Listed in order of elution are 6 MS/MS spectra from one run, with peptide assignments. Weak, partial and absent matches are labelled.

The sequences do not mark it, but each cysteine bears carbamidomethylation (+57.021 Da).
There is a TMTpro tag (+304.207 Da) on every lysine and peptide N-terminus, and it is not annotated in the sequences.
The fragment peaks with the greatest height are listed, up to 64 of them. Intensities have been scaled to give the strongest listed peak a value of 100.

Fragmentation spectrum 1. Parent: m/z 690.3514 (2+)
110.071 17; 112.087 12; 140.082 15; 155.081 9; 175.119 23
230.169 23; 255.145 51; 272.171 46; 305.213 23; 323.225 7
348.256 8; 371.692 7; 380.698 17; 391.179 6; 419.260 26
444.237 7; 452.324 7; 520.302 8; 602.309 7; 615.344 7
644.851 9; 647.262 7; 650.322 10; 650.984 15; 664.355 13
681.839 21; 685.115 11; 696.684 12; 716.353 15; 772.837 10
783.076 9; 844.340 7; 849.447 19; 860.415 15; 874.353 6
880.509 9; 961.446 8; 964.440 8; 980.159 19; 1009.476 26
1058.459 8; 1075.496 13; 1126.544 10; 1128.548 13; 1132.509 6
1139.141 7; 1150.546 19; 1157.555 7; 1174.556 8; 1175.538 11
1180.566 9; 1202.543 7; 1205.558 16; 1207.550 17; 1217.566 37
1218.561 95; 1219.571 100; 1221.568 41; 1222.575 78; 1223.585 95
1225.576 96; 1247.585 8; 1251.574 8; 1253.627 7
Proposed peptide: NTGSNACVPR (99%)
Mods: only the fixed ones
Intensity explained: 24%
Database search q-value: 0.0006
Measured neutral mass: 1378.688 Da
What each peak is:
110.071 17 "?"; 112.087 12 "imm. R-17"; 140.082 15 "?"; 155.081 9 "?"; 175.119 23 "y1"
230.169 23 "?"; 255.145 51 "y2-17"; 272.171 46 "y2"; 305.213 23 "tag ion"; 323.225 7 "?"
348.256 8 "?"; 371.692 7 "?"; 380.698 17 "?"; 391.179 6 "?"; 419.260 26 "b1"
444.237 7 "?"; 452.324 7 "?"; 520.302 8 "b2"; 602.309 7 "y5"; 615.344 7 "?"
644.851 9 "?"; 647.262 7 "?"; 650.322 10 "?"; 650.984 15 "?"; 664.355 13 "b4"
681.839 21 "parent-17^2+"; 685.115 11 "?"; 696.684 12 "?"; 716.353 15 "y6"; 772.837 10 "?"
783.076 9 "?"; 844.340 7 "?"; 849.447 19 "b6"; 860.415 15 "y8"; 874.353 6 "?"
880.509 9 "?"; 961.446 8 "y9"; 964.440 8 "?"; 980.159 19 "?"; 1009.476 26 "b7"
1058.459 8 "?"; 1075.496 13 "?"; 1126.544 10 "?"; 1128.548 13 "?"; 1132.509 6 "?"
1139.141 7 "?"; 1150.546 19 "?"; 1157.555 7 "?"; 1174.556 8 "?"; 1175.538 11 "?"
1180.566 9 "?"; 1202.543 7 "?"; 1205.558 16 "?"; 1207.550 17 "?"; 1217.566 37 "?"
1218.561 95 "?"; 1219.571 100 "?"; 1221.568 41 "?"; 1222.575 78 "?"; 1223.585 95 "?"
1225.576 96 "?"; 1247.585 8 "?"; 1251.574 8 "?"; 1253.627 7 "?"

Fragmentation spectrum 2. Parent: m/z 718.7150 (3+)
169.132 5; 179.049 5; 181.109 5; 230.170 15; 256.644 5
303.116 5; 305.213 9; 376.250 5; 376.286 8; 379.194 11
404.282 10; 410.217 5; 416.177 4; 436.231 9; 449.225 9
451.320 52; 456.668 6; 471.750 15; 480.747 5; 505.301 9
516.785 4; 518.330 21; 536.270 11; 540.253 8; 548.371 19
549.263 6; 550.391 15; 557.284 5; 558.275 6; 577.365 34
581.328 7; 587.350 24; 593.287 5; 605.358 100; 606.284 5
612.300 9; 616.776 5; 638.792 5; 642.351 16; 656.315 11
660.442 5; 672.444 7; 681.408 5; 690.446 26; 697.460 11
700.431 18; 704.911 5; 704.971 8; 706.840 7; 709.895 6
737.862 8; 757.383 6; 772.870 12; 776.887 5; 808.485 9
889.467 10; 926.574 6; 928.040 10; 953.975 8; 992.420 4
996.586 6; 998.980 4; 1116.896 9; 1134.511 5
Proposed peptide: EAHDRAEN[+0.9840]TQFVK (70%) / EAHDR[+0.9840]AENTQFVK (10%) / something else (20%)
Measured neutral mass: 2153.123 Da
What each peak is for the leading candidate:
169.132 5 "?"; 179.049 5 "?"; 181.109 5 "?"; 230.170 15 "?"; 256.644 5 "?"
303.116 5 "?"; 305.213 9 "tag ion"; 376.250 5 "?"; 376.286 8 "?"; 379.194 11 "b4^2+"
404.282 10 "?"; 410.217 5 "?"; 416.177 4 "?"; 436.231 9 "?"; 449.225 9 "?"
451.320 52 "y1"; 456.668 6 "?"; 471.750 15 "?"; 480.747 5 "?"; 505.301 9 "b2"
516.785 4 "?"; 518.330 21 "?"; 536.270 11 "?"; 540.253 8 "?"; 548.371 19 "?"
549.263 6 "?"; 550.391 15 "y2"; 557.284 5 "b7^2+"; 558.275 6 "?"; 577.365 34 "?"
581.328 7 "?"; 587.350 24 "?"; 593.287 5 "?"; 605.358 100 "?"; 606.284 5 "b8-17^2+"
612.300 9 "?"; 616.776 5 "?"; 638.792 5 "?"; 642.351 16 "b3"; 656.315 11 "b9-18^2+"
660.442 5 "?"; 672.444 7 "?"; 681.408 5 "?"; 690.446 26 "?"; 697.460 11 "y3"
700.431 18 "?"; 704.911 5 "?"; 704.971 8 "?"; 706.840 7 "?"; 709.895 6 "?"
737.862 8 "?"; 757.383 6 "b4"; 772.870 12 "?"; 776.887 5 "?"; 808.485 9 "y4-17"
889.467 10 "?"; 926.574 6 "y5"; 928.040 10 "?"; 953.975 8 "?"; 992.420 4 "?"
996.586 6 "?"; 998.980 4 "?"; 1116.896 9 "?"; 1134.511 5 "?"

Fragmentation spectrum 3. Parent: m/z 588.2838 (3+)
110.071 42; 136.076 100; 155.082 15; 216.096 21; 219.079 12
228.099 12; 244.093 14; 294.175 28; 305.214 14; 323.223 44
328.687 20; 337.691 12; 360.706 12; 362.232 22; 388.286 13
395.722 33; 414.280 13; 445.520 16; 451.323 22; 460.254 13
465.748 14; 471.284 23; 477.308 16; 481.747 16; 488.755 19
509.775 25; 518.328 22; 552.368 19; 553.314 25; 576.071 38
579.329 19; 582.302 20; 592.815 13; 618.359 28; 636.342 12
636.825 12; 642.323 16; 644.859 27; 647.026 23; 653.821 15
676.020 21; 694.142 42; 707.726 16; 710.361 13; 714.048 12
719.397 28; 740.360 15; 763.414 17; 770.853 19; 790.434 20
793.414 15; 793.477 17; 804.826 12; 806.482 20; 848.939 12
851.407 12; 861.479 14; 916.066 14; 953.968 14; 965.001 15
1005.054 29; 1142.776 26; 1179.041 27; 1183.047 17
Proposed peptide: GVGSNAATSQM[+15.9949]AGGYA isolated at M+1 (40%) / something else (60%)
Measured neutral mass: 1761.830 Da (M+1 peak)
What each peak is:
110.071 42 "?"; 136.076 100 "imm. Y"; 155.082 15 "?"; 216.096 21 "?"; 219.079 12 "?"
228.099 12 "?"; 244.093 14 "?"; 294.175 28 "?"; 305.214 14 "tag ion"; 323.223 44 "?"
328.687 20 "?"; 337.691 12 "?"; 360.706 12 "?"; 362.232 22 "b1"; 388.286 13 "?"
395.722 33 "?"; 414.280 13 "?"; 445.520 16 "?"; 451.323 22 "?"; 460.254 13 "?"
465.748 14 "?"; 471.284 23 "?"; 477.308 16 "?"; 481.747 16 "?"; 488.755 19 "?"
509.775 25 "?"; 518.328 22 "b3"; 552.368 19 "?"; 553.314 25 "?"; 576.071 38 "?"
579.329 19 "?"; 582.302 20 "?"; 592.815 13 "?"; 618.359 28 "?"; 636.342 12 "?"
636.825 12 "?"; 642.323 16 "?"; 644.859 27 "?"; 647.026 23 "?"; 653.821 15 "?"
676.020 21 "?"; 694.142 42 "?"; 707.726 16 "?"; 710.361 13 "?"; 714.048 12 "?"
719.397 28 "b5"; 740.360 15 "?"; 763.414 17 "?"; 770.853 19 "?"; 790.434 20 "b6"
793.414 15 "?"; 793.477 17 "?"; 804.826 12 "?"; 806.482 20 "?"; 848.939 12 "?"
851.407 12 "?"; 861.479 14 "b7"; 916.066 14 "?"; 953.968 14 "?"; 965.001 15 "?"
1005.054 29 "?"; 1142.776 26 "?"; 1179.041 27 "?"; 1183.047 17 "?"

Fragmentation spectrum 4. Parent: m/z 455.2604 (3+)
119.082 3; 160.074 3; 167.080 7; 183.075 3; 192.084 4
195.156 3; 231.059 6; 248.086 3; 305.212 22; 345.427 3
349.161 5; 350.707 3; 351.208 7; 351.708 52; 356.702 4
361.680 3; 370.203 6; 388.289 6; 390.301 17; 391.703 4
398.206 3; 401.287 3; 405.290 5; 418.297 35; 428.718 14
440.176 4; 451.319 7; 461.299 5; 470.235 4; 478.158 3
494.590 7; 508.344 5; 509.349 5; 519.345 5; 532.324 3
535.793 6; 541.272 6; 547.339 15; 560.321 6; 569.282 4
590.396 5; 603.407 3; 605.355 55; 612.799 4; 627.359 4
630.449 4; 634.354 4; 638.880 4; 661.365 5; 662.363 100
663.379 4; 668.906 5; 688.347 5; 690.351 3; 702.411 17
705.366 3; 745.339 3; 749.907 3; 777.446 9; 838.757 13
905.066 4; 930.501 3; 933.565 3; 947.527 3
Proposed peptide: LEDPD[-18.0106]GK (90%)
Mods: dehydration on D5
Intensity explained: 58%
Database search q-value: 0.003
Measured neutral mass: 1362.759 Da
What each peak is:
119.082 3 "?"; 160.074 3 "?"; 167.080 7 "?"; 183.075 3 "?"; 192.084 4 "?"
195.156 3 "?"; 231.059 6 "?"; 248.086 3 "?"; 305.212 22 "tag ion"; 345.427 3 "?"
349.161 5 "?"; 350.707 3 "?"; 351.208 7 "?"; 351.708 52 "y4^2+"; 356.702 4 "?"
361.680 3 "?"; 370.203 6 "?"; 388.289 6 "?"; 390.301 17 "a1"; 391.703 4 "?"
398.206 3 "?"; 401.287 3 "?"; 405.290 5 "?"; 418.297 35 "b1"; 428.718 14 "?"
440.176 4 "?"; 451.319 7 "y1"; 461.299 5 "?"; 470.235 4 "?"; 478.158 3 "?"
494.590 7 "?"; 508.344 5 "y2"; 509.349 5 "?"; 519.345 5 "a2"; 532.324 3 "?"
535.793 6 "?"; 541.272 6 "?"; 547.339 15 "b2"; 560.321 6 "?"; 569.282 4 "?"
590.396 5 "?"; 603.407 3 "?"; 605.355 55 "y3"; 612.799 4 "?"; 627.359 4 "?"
630.449 4 "?"; 634.354 4 "?"; 638.880 4 "?"; 661.365 5 "?"; 662.363 100 "b3"
663.379 4 "?"; 668.906 5 "?"; 688.347 5 "?"; 690.351 3 "?"; 702.411 17 "y4"
705.366 3 "?"; 745.339 3 "?"; 749.907 3 "?"; 777.446 9 "?"; 838.757 13 "?"
905.066 4 "?"; 930.501 3 "?"; 933.565 3 "?"; 947.527 3 "?"

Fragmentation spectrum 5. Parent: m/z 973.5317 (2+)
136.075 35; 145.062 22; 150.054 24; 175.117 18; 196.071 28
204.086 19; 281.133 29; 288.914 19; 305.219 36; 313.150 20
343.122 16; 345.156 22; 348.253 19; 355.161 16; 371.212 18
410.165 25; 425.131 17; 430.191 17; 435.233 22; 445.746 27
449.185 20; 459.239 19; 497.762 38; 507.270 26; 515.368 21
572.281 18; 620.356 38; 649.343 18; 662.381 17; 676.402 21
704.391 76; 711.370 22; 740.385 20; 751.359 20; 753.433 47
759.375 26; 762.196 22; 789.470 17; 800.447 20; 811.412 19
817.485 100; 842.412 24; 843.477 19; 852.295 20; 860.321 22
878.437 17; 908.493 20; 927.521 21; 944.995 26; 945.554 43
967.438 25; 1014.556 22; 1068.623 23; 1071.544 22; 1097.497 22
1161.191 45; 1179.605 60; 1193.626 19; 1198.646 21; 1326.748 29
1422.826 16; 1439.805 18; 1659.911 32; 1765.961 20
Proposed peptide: no peptide assigned
Measured neutral mass: 1945.049 Da

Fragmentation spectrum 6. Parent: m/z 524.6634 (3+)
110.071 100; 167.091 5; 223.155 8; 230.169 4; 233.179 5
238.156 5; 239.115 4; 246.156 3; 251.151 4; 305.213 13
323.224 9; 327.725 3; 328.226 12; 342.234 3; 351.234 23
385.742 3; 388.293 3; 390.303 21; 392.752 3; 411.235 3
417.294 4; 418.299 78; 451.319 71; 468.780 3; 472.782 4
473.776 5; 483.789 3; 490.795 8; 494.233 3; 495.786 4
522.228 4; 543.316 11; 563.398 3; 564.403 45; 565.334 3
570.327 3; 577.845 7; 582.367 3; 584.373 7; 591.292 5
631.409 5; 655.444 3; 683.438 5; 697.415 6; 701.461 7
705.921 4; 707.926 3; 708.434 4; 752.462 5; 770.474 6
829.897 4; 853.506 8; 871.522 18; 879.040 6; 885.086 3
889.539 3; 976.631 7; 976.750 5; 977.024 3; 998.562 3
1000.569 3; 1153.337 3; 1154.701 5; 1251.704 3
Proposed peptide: IPS[-18.0106]VSTHIK (85%) / something else (15%)
Mods: dehydration on S3
Intensity explained: 72%
Measured neutral mass: 1570.968 Da
What each peak is:
110.071 100 "imm. H"; 167.091 5 "?"; 223.155 8 "internal-HI-28"; 230.169 4 "?"; 233.179 5 "?"
238.156 5 "?"; 239.115 4 "internal-TH"; 246.156 3 "?"; 251.151 4 "internal-HI"; 305.213 13 "tag ion"
323.224 9 "?"; 327.725 3 "?"; 328.226 12 "?"; 342.234 3 "?"; 351.234 23 "y3^2+"
385.742 3 "?"; 388.293 3 "?"; 390.303 21 "a1"; 392.752 3 "y4-18^2+"; 411.235 3 "?"
417.294 4 "?"; 418.299 78 "b1"; 451.319 71 "y1"; 468.780 3 "?"; 472.782 4 "?"
473.776 5 "?"; 483.789 3 "?"; 490.795 8 "?"; 494.233 3 "?"; 495.786 4 "b7-18^2+"
522.228 4 "?"; 543.316 11 "?"; 563.398 3 "?"; 564.403 45 "y2"; 565.334 3 "?"
570.327 3 "?"; 577.845 7 "y8^2+"; 582.367 3 "?"; 584.373 7 "b3"; 591.292 5 "internal-PS[-18.0106]VSTH"
631.409 5 "?"; 655.444 3 "a4"; 683.438 5 "b4"; 697.415 6 "?"; 701.461 7 "y3"
705.921 4 "?"; 707.926 3 "?"; 708.434 4 "?"; 752.462 5 "b5-18"; 770.474 6 "b5"
829.897 4 "?"; 853.506 8 "b6-18"; 871.522 18 "b6"; 879.040 6 "?"; 885.086 3 "?"
889.539 3 "y5"; 976.631 7 "?"; 976.750 5 "?"; 977.024 3 "?"; 998.562 3 "?"
1000.569 3 "?"; 1153.337 3 "?"; 1154.701 5 "?"; 1251.704 3 "?"

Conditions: Sampled organism(s): Homo sapiens. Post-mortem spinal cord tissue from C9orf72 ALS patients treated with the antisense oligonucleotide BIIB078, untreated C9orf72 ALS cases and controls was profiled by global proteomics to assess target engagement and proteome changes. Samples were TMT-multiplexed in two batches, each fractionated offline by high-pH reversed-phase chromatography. The sample: run type: fraction series; material: spinal cord tissue; extract: high-pH reversed-phase peptide fraction; fraction: 54. Enzymatic digestion was performed using trypsin. Run on Orbitrap Astral, fragmented with HCD.